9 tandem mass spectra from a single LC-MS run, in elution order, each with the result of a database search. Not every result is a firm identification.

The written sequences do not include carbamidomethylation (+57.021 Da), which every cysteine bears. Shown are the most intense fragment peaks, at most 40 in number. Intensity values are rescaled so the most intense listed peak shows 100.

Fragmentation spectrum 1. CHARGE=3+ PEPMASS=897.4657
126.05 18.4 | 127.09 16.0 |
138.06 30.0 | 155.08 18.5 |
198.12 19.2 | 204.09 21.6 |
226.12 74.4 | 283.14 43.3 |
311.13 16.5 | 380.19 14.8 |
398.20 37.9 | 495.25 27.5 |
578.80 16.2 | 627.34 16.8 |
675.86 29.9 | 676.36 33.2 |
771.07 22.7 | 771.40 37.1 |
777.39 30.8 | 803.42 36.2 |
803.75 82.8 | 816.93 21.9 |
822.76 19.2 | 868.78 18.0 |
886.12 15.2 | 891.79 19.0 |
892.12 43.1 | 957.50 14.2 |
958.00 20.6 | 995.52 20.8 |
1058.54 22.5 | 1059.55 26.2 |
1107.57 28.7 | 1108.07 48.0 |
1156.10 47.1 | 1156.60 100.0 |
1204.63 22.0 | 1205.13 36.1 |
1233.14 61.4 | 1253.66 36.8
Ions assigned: none
Proposed peptides: not identified

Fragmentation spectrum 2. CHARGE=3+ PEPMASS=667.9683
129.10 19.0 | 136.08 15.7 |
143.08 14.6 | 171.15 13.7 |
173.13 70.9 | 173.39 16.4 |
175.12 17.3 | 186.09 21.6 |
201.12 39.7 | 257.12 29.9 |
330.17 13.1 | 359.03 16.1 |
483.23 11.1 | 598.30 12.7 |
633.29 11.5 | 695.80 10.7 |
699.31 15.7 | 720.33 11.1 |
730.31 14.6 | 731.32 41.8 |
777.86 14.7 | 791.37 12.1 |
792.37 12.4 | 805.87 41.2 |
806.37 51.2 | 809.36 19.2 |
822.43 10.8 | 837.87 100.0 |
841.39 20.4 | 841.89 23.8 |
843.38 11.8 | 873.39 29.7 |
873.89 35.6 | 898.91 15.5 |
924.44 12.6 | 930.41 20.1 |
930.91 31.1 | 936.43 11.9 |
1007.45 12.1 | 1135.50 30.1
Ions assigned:
143.08: b2
175.12: y1
186.09: int AGG
257.12: b3
633.29: y5
695.80: y12(2+)
699.31: y13-CH4SO(2+)
720.33: y6
731.32: y13(2+)
805.87: y16-CH4SO(2+)
806.37: y16-CH4SO(2+) M+1
809.36: y15(2+)
837.87: y16(2+)
841.39: y17-CH4SO(2+)
841.89: y17-CH4SO(2+) M+1
873.39: y17(2+)
873.89: y17(2+) M+1
930.41: y18(2+)
930.91: y18(2+) M+1
Proposed peptides:
- AANAGGVATSALEM[Oxidation]SQNSER and a sodium ion in place of a proton (+21.982 Da), position not fixed by the fragments (about even)

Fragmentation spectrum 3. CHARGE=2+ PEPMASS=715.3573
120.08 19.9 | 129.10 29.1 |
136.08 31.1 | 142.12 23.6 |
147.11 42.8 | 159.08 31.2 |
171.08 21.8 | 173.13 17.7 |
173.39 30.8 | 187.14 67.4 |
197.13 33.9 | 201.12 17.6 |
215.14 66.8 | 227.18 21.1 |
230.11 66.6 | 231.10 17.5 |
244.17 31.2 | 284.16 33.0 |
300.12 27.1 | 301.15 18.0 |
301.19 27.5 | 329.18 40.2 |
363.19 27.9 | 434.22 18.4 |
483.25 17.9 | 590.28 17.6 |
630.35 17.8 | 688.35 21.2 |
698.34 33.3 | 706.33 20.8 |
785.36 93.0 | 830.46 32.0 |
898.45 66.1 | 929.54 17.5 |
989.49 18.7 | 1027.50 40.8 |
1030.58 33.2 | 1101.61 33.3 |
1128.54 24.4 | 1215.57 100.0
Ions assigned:
129.10: y1-H2O
136.08: imm. Y
147.11: y1
173.13: int LS-CO
187.14: a2
197.13: b2-H2O
201.12: int LS
215.14: b2
231.10: int TE
284.16: b3-H2O
363.19: y3
434.22: y4
698.34: y6
785.36: y7
898.45: y8
1027.50: y9
1128.54: y10
1215.57: y11
Proposed peptides:
- LTSTELSTYAS[Formyl]TK (about even)
- LTSTELSTYAST[Formyl]K (less likely)

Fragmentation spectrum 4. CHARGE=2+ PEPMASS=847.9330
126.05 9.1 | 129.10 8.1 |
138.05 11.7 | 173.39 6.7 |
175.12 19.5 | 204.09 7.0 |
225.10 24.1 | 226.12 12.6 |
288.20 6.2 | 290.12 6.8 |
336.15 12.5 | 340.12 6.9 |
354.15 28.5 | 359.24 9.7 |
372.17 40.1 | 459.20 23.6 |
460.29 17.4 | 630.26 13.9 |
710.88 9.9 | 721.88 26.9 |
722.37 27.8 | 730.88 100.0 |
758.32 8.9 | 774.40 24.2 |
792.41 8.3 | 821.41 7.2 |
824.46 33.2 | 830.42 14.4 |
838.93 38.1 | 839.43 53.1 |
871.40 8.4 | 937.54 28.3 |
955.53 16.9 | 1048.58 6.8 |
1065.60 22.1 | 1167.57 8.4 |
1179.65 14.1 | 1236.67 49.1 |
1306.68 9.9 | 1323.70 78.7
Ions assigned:
175.12: y1
225.10: int SH
288.20: y2
354.15: b3-H2O
359.24: y3
372.17: b3
459.20: b4
460.29: y4
630.26: b6
721.88: y14-H2O(2+)
722.37: y14-NH3(2+)
730.88: y14(2+)
758.32: b7
774.40: y15(2+)
824.46: y8
838.93: parent-H2O(2+)
839.43: parent-NH3(2+)
871.40: b8
937.54: y9
1048.58: y10-NH3
1065.60: y10
1179.65: y11
1236.67: y12
1306.68: y13-NH3
1323.70: y13
Proposed peptides:
- FSHSGNQLD[Dehydrated]GPITALR (highly likely)
Theoretical neutral mass: 1693.8536 Da | Share of listed intensity explained: 83% | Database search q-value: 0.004

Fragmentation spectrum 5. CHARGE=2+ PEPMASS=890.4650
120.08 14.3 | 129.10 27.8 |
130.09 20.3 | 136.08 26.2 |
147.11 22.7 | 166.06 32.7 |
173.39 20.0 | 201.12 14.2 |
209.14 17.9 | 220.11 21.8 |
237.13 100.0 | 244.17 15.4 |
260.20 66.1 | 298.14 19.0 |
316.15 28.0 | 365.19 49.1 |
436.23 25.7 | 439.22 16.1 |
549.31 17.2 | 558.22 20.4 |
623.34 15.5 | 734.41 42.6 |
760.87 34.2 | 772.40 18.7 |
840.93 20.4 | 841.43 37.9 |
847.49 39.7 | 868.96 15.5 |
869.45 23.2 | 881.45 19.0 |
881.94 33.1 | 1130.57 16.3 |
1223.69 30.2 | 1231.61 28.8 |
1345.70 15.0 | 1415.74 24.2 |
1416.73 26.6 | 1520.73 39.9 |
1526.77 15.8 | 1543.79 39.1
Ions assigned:
120.08: imm. F
129.10: y1-H2O
130.09: y1-NH3
147.11: y1
201.12: int IS
209.14: a2
237.13: b2
260.20: y2
365.19: b3
436.23: b4
549.31: b5
760.87: b14(2+)
772.40: y14(2+)
840.93: y15(2+)
841.43: y15(2+) M+1
881.94: parent-NH3(2+)
1130.57: y10
1231.61: y11
1415.74: y13
1416.73: y13 M+1
1520.73: b14
1526.77: y14-NH3
1543.79: y14
Proposed peptides:
- VHQALTEVAISSFDIK plus a sodium ion in place of a proton (+21.982 Da), site not determined (highly likely)

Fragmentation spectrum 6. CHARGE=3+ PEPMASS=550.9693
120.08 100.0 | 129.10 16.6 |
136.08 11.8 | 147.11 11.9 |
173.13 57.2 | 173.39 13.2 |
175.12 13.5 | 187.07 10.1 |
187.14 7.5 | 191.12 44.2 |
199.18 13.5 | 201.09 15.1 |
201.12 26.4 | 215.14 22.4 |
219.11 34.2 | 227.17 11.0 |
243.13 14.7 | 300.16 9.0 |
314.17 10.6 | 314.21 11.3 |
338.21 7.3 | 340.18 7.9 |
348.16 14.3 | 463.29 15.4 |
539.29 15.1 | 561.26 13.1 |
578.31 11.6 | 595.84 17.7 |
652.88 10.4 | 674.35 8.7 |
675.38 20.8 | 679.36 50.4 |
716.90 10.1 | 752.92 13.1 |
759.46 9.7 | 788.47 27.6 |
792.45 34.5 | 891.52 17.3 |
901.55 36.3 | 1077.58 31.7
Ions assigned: none
Proposed peptides: unknown

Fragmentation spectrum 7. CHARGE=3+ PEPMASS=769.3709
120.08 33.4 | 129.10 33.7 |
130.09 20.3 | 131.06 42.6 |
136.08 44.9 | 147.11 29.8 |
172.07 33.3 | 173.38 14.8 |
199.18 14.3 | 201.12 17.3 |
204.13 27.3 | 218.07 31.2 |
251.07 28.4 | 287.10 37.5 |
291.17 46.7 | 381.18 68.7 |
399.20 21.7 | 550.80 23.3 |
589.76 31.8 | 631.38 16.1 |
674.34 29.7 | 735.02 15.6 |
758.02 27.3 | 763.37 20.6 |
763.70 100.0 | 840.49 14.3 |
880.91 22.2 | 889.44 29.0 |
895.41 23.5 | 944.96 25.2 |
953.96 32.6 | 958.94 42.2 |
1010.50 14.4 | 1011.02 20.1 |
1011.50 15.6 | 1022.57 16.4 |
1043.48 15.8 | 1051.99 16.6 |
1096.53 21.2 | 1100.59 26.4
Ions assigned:
120.08: imm. F
129.10: y1-H2O
130.09: y1-NH3
147.11: y1
172.07: b2
204.13: y2
287.10: b3
291.17: y3
550.80: y11(2+)
631.38: y6
763.37: parent-H2O(3+)
763.70: parent-NH3(3+)
889.44: y16(2+)
944.96: y17-H2O(2+)
953.96: y17(2+)
958.94: b17(2+)
1010.50: y18(2+)
1043.48: b19-NH3(2+)
1051.99: b19(2+)
1096.53: y20(2+)
1100.59: y11
Proposed peptides:
- NGDLEEIFLHPGESVIQVSGK + a calcium ion in place of two protons (+37.947 Da) (site open) (highly likely)

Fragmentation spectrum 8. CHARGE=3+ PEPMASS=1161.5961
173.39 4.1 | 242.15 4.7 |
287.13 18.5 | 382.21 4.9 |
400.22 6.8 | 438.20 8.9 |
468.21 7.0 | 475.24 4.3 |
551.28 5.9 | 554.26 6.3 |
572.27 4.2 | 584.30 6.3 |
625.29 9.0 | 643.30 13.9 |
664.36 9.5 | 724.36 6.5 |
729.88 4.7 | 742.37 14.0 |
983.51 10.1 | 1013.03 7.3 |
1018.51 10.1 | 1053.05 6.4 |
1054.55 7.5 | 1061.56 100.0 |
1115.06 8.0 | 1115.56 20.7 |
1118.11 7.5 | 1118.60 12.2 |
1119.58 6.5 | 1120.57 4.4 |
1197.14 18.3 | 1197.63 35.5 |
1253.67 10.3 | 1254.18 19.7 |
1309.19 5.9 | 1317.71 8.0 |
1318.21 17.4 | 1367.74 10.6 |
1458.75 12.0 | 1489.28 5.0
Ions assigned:
287.13: b3
382.21: b4-H2O
400.22: b4
438.20: int PPAGD
475.24: y4
551.28: int PPAGDI
554.26: b6-H2O
572.27: b6
625.29: b7-H2O
643.30: b7
724.36: b8-H2O
742.37: b8
983.51: b10
1054.55: b11
1115.06: y20(2+)
1115.56: y20(2+) M+1
Proposed peptides:
- SAQLGDAVQLASLPPAGDILPNKTP[Oxidation]CYITGWGR (less likely)
- SAQLGDAVQLASLPPAGDILP[Oxidation]NKTPCYITGWGR (less likely)
- SAQLGDAVQLASLP[Oxidation]PAGDILPNKTPCYITGWGR (less likely)
- SAQLGDAVQLASLPP[Oxidation]AGDILPNKTPCYITGWGR (less likely)

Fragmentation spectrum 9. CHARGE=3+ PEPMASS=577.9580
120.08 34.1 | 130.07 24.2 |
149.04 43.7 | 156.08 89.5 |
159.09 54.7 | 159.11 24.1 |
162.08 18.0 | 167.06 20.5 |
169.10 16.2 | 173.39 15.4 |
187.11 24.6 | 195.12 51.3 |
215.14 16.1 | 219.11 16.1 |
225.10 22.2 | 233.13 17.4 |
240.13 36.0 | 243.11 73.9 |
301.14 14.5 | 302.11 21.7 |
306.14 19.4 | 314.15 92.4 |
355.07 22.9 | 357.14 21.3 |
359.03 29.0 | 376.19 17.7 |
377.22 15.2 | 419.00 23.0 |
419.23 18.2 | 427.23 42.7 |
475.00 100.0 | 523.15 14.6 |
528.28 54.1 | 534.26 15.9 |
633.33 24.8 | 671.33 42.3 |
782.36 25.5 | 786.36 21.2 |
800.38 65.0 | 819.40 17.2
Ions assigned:
120.08: imm. F
156.08: y1
159.09: imm. W
159.11: a2
169.10: b2-H2O
187.11: b2
215.14: int TI
219.11: int AF
225.10: y2-H2O
240.13: b3-H2O
243.11: y2
302.11: int DW
306.14: int SAF
314.15: y3
376.19: int FID
419.23: int SAFI
427.23: y4
528.28: y5
633.33: b6
671.33: y6
782.36: y7-H2O
800.38: y7
819.40: b7
Proposed peptides:
- VSAFIDWIEE[Methyl]TIASH (highly likely)
Theoretical neutral mass: 1730.8516 Da | Share of listed intensity explained: 64% | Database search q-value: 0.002

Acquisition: Sample conditions: organism: human gut microbiota; material: fecal microbes (stool). The peptides result from digestion with trypsin. Precursors were fragmented using HCD; instrument: Orbitrap Fusion.